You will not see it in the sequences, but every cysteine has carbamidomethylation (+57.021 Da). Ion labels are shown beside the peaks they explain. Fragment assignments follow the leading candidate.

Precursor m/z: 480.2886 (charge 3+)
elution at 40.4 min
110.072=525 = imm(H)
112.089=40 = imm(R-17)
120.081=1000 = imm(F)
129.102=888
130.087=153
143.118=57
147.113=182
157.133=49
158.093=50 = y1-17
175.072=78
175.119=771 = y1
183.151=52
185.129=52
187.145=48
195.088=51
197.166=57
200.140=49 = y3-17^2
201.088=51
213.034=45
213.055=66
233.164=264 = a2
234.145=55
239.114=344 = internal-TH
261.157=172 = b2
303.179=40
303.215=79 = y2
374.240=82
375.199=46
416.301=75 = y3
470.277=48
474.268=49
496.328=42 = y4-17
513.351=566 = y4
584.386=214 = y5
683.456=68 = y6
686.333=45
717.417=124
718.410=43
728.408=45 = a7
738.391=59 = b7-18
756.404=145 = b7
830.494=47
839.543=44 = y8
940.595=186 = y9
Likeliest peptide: FLTHTGVVAPLKR, secure
Theoretical neutral mass: 1437.8456 Da
Intensity explained: 66%
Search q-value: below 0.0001
Neutral mass: 1437.844 Da

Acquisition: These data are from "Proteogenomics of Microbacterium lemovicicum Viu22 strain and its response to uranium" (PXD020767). The specimen is from Microbacterium sp. LEw-1055. Conditions of this sample: strain: Viu22. Proteins were proteolysed with trypsin. Mass spectrometer: Q Exactive HF.